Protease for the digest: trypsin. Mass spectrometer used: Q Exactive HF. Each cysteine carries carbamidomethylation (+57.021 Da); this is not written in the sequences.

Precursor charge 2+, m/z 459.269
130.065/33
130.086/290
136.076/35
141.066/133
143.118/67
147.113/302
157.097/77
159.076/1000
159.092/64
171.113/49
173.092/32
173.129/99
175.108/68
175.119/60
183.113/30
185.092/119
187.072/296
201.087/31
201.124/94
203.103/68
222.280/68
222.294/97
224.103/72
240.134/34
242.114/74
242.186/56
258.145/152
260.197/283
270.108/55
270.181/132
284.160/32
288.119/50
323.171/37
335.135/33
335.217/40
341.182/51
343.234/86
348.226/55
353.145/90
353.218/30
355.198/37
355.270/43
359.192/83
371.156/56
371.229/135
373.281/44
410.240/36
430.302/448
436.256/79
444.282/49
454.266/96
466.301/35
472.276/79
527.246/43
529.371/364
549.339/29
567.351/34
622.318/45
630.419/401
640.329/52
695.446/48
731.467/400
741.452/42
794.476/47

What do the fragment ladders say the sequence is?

The precursor is at m/z 459.269, its charge is 2+, and its neutral mass is 916.523 Da.

Take water plus a proton (19.018) as the start and read the y series from the C-terminus:
y1 147.113: +128.095 = K
y2 260.197: +113.084 = L/I
y3 373.281: +113.084 = L/I
y4 430.302: +57.021 = G
y5 529.371: +99.069 = V
y6 630.419: +101.048 = T
y7 731.467: +101.048 = T
Spacing between the final y ion and MH+: 186.06 = a gap that may be W, or A + D, or E + G (this step gives no order)

For the b series, read from the N-terminus and start from a proton (1.007):
b ion 187.072: +186.065 = a gap that may be W, or A + D, or E + G (this step gives no order)
b ion 288.119: +101.047 = T

Result: <186.065>TTVGLLK, incomplete where a mass is shown. Read L as L or I.

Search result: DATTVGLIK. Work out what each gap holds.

The gap of 186.065 is DA, calculated 186.064.
Total: 916.523 Da calculated, 916.523 Da from the precursor.

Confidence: high
Annotation:
mz,ion
147.113,y1
260.197,y2
373.281,y3
430.302,y4
529.371,y5
630.419,y6
731.467,y7
187.072,b2
288.119,b3
130.086,y1-17
242.186,y2-18
355.270,y3-18
270.108,b3-18
371.156,b4-18
527.246,b6-18
640.329,b7-18
159.076,a2
143.118,int GL-28
157.097,int VG
171.113,int GL
173.092,int AT
173.129,int TV-28
175.108,int TT-28
183.113,int TV-18
185.092,int TT-18
201.124,int TV
203.103,int TT
240.134,int TVG-18
258.145,int TVG
270.181,int VGL
359.192,int TTVG
371.229,int TVGL